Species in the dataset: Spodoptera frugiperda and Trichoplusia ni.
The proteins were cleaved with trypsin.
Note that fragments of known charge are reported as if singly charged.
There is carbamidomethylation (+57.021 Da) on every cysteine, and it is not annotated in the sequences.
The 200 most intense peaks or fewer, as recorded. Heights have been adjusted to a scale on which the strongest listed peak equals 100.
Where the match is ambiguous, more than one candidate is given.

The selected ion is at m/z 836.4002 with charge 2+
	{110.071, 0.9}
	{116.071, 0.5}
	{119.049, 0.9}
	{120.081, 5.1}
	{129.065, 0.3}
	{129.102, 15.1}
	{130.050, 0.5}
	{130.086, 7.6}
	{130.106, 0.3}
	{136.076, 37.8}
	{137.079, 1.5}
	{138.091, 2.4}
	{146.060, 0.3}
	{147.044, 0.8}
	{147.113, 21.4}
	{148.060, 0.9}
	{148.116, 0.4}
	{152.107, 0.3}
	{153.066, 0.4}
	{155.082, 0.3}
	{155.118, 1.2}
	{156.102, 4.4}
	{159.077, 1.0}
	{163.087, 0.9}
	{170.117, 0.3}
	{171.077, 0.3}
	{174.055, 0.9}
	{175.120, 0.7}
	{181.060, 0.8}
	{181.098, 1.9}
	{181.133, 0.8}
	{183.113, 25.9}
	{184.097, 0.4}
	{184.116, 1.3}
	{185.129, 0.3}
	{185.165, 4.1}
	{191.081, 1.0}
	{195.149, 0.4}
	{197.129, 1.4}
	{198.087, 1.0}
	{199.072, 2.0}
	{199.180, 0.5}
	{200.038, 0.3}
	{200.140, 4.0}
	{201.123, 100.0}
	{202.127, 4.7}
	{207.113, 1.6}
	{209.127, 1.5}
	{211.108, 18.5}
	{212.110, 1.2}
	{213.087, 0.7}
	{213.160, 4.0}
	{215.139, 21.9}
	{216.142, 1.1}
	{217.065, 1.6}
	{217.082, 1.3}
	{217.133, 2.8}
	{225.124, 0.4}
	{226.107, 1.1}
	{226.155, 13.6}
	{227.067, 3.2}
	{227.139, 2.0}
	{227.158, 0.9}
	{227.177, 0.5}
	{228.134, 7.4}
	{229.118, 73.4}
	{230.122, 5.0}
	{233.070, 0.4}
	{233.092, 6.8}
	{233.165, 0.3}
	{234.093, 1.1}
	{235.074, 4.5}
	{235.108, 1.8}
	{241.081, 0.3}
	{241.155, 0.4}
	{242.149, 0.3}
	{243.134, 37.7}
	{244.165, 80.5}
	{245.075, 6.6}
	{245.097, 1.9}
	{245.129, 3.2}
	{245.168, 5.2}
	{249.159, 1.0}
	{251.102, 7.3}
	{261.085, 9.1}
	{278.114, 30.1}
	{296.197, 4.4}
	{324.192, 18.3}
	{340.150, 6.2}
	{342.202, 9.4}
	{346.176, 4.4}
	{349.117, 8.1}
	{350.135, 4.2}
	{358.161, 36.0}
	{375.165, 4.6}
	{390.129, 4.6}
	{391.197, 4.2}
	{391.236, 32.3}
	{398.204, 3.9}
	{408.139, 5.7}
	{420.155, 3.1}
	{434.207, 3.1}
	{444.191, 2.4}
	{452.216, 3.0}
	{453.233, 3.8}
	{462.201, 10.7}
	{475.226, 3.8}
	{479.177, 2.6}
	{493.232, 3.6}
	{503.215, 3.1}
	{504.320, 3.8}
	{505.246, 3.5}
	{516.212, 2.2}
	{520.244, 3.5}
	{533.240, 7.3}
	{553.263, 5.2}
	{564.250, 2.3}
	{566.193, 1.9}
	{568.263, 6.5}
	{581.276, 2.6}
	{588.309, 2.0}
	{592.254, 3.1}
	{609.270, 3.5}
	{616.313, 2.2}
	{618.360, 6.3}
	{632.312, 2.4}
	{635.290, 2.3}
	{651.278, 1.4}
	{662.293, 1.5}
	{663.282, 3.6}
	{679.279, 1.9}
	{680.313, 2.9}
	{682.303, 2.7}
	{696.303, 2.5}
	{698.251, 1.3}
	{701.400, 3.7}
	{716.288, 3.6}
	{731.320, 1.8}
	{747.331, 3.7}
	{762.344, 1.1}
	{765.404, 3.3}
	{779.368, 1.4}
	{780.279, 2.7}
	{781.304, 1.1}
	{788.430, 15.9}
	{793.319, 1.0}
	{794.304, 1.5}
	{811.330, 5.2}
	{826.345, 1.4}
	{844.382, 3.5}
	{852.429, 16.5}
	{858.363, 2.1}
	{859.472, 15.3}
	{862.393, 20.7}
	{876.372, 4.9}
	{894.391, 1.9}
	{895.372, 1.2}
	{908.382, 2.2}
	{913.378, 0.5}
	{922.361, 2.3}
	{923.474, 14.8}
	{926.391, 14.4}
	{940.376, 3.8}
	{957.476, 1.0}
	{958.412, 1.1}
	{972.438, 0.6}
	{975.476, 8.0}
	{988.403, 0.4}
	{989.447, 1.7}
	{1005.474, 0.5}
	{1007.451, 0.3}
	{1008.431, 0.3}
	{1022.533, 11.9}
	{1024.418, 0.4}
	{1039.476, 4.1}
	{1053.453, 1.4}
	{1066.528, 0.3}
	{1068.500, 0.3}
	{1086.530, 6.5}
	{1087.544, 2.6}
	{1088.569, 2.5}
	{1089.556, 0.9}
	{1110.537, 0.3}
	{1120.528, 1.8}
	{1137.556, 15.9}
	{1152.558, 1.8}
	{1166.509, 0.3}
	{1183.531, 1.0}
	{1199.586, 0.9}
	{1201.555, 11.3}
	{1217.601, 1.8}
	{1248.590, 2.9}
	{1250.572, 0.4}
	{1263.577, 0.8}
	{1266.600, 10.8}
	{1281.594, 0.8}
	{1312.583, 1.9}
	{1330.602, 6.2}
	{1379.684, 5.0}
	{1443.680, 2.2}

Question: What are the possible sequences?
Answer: EVLEDYASM(+15.99)NLFPK (confidence 99%)

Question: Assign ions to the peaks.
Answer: 147.113 (y1) | 244.165 (y2) | 391.236 (y3) | 504.320 (y4) | 618.360 (y5) | 852.429 (y7) | 923.474 (y8) | 1086.530 (y9) | 1201.555 (y10) | 1330.602 (y11) | 1443.680 (y12) | 229.118 (b2) | 342.202 (b3) | 129.102 (y1-H2O) | 130.086 (y1-NH3) | 226.155 (y2-H2O) | 227.139 (y2-NH3) | 701.400 (y6-CH4SO) | 788.430 (y7-CH4SO) | 859.472 (y8-CH4SO) | 1022.533 (y9-CH4SO) | 1137.556 (y10-CH4SO) | 1266.600 (y11-CH4SO) | 1312.583 (y11-H2O) | 1379.684 (y12-CH4SO) | 211.108 (b2-H2O) | 324.192 (b3-H2O) | 453.233 (b4-H2O) | 568.263 (b5-H2O) | 731.320 (b6-H2O) | 201.123 (a2) | 159.077 (internal AS) | 185.165 (internal VL-CO) | 200.140 (internal NL-CO) | 207.113 (internal YA-CO) | 213.160 (internal VL) | 215.139 (internal LE-CO) | 217.065 (internal SM(+15.99)-H2O) | 217.082 (internal ED-CO) | 217.133 (internal FP-CO) | 225.124 (internal LE-H2O) | 227.067 (internal ED-H2O) | 228.134 (internal NL) | 235.074 (internal SM(+15.99)) | 235.108 (internal YA) | 243.134 (internal LE) | 245.075 (internal ED) | 245.129 (internal FP) | 340.150 (internal LED-H2O) | 349.117 (internal SM(+15.99)N) | 350.135 (internal DYA) | 358.161 (internal LED) | 390.129 (internal EDY-H2O) | 408.139 (internal EDY) | 420.155 (internal ASM(+15.99)N) | 462.201 (internal SM(+15.99)NL) | 479.177 (internal EDYA) | 120.081 (immonium F) | 136.076 (immonium Y) | 130.106 (y1-H2O 13C) | 137.079 (immonium Y 13C) | 148.116 (y1 13C) | 202.127 (a2 13C) | 212.110 (b2-H2O 13C) | 216.142 (internal LE-CO 13C) | 227.158 (y2-H2O 13C) | 230.122 (b2 13C)

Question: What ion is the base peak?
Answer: Peak m/z 201.123 -> a2: the first 2 residues (EV), charge 1+, minus CO.

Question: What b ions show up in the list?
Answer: b2 and b3.

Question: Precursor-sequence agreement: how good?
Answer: The mass error is -0.2 ppm, as the calculated m/z is 836.4004.

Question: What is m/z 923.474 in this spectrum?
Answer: Identity of m/z 923.474: y8 - the last 8 residues (ASMNLFPK), charge 1+.